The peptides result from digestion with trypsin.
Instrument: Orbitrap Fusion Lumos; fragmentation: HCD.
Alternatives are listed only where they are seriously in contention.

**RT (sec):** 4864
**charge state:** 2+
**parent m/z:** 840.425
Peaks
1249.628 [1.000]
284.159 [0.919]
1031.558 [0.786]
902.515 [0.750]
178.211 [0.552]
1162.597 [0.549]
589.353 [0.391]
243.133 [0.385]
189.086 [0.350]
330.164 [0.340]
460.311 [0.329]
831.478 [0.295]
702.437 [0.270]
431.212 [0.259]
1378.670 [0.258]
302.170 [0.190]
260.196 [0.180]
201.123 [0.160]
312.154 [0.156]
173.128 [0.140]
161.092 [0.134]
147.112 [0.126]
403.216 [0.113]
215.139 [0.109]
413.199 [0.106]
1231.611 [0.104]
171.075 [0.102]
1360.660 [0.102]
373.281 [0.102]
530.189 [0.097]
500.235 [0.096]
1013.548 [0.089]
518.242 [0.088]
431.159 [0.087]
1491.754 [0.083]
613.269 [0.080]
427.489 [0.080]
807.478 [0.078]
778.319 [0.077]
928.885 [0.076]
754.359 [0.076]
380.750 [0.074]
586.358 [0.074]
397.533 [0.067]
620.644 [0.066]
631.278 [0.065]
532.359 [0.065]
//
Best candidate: TSLESMEAEIESLLK
ID confidence: 0.99
Alternative assignments: none
Modifications: none | Monoisotopic mass: 1678.8335 Da | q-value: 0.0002
Annotation: 147.112: y(1) | 161.092: a(2) | 171.075: b(2)-H2O | 173.128: internal SL-CO | 189.086: b(2) | 201.123: internal SL | 215.139: internal LE-CO | 243.133: internal LE | 260.196: y(2) | 284.159: b(3)-H2O | 302.170: b(3) | 312.154: internal SLE-H2O | 330.164: internal SLE | 373.281: y(3) | 403.216: a(4) | 413.199: b(4)-H2O | 431.212: b(4) | 460.311: y(4) | 500.235: b(5)-H2O | 518.242: b(5) | 589.353: y(5) | 631.278: b(6)-H2O | 702.437: y(6) | 778.319: b(7) | 831.478: y(7) | 902.515: y(8) | 1013.548: y(9)-H2O | 1031.558: y(9) | 1162.597: y(10) | 1231.611: y(11)-H2O | 1249.628: y(11) | 1360.660: y(12)-H2O | 1378.670: y(12) | 1491.754: y(13)